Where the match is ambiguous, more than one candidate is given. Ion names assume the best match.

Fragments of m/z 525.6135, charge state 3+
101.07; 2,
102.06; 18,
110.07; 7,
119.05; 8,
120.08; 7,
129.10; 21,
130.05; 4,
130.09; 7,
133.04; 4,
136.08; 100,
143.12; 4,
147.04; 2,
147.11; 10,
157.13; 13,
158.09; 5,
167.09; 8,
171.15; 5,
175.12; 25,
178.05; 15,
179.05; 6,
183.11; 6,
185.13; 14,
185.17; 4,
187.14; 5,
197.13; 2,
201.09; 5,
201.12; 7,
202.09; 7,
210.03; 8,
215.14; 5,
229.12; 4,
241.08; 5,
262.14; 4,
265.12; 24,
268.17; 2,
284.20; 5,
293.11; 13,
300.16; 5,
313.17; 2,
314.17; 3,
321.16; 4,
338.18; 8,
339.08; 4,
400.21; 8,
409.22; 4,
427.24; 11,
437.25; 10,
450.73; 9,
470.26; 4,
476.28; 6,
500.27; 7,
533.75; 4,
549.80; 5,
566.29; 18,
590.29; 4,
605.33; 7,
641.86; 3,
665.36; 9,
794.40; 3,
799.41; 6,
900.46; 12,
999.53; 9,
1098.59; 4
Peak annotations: 102.06 imm E | 110.07 imm H | 136.08 imm Y | 157.13 internal-AL-28 | 158.09 y1-17 | 175.12 y1 | 183.11 internal-VT-18 | 185.13 internal-AL | 187.14 internal-TI-28 | 197.13 internal-TI-18 | 201.09 internal-EA | 201.12 internal-VT | 215.14 internal-TI | 265.12 a2 | 284.20 internal-ALV | 293.11 b2 | 314.17 internal-EAL | 400.21 y6^2+ | 450.73 y7^2+ | 476.28 y4 | 500.27 y8^2+ | 549.80 y9^2+ | 605.33 y5 | 641.86 y11^2+ | 799.41 y6 | 900.46 y7 | 999.53 y8 | 1098.59 y9
Sequence: YEALVVTH[Carbamidomethyl]ESTIR, probable, 90%
Mods: carbamidomethylation on H8; Formula: C69H111N19O23; Theoretical neutral mass: 1573.8100 Da; Matched intensity: 60%; Backbone bonds with an ion: 8 of 12; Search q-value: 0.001; Protein: Fibrinogen gamma chain (FGG, F6W2Y1); Residues: 122-134; Organism: Equus caballus; Precursor neutral mass: 1573.819 Da

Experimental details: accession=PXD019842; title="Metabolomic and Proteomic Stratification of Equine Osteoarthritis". Sample source (organism): Equus caballus. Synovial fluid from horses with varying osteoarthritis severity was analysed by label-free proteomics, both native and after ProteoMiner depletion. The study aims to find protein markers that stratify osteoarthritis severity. Experimental condition: material: synovial fluid; extract: ProteoMiner depleted. The protein sample was treated with trypsin for digestion. Instrument for these spectra: Q Exactive.